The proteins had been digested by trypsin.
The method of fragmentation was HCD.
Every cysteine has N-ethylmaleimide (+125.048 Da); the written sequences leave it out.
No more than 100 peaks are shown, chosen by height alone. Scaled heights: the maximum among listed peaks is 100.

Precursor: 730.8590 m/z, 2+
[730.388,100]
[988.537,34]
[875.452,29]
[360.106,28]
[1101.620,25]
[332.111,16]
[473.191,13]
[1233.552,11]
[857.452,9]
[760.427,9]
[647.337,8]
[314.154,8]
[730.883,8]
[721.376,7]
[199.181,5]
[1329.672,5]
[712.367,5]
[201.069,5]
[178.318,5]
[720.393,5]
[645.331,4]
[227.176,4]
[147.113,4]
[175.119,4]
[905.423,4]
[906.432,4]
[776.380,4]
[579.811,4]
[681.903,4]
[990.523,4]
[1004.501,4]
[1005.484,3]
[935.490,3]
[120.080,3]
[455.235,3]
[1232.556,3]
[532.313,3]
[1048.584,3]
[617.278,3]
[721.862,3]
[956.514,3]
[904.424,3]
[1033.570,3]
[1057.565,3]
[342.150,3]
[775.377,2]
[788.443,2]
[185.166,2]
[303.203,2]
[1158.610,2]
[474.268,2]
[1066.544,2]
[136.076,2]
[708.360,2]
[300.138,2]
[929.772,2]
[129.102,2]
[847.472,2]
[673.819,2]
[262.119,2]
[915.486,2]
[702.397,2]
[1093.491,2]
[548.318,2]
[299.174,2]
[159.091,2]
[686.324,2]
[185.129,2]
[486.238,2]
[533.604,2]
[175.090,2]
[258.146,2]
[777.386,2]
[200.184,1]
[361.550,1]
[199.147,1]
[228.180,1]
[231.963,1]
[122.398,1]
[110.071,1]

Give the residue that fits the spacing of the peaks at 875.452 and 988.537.
The difference is 113.085, which corresponds to leucine or isoleucine (L/I), residue mass 113.084.

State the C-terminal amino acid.
Lysine, i.e. K.

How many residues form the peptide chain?
The peptide has 12 residues.

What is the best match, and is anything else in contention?
MCILDIDTQGVK - 0.99

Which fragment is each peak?
y9 988.537, y8 875.452, b2 360.106, y10 1101.620, a2 332.111, b3 473.191, y7 760.427, y6 647.337, internal CI-CO 314.154, internal IL-CO 199.181, y11 1329.672, internal IL 227.176, y1 147.113, internal CIL 455.235, y5 532.313, precursor-H2O++ 721.862, internal CI 342.150, y3 303.203, y1-H2O 129.102, internal IL-CO 13C 200.184, internal IL 13C 228.180

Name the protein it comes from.
Guanylate kinase (Rt10032_c03g1342, A0A511KBH7, Rhodotorula toruloides), residues 101 to 112 (shared; other genes: 2).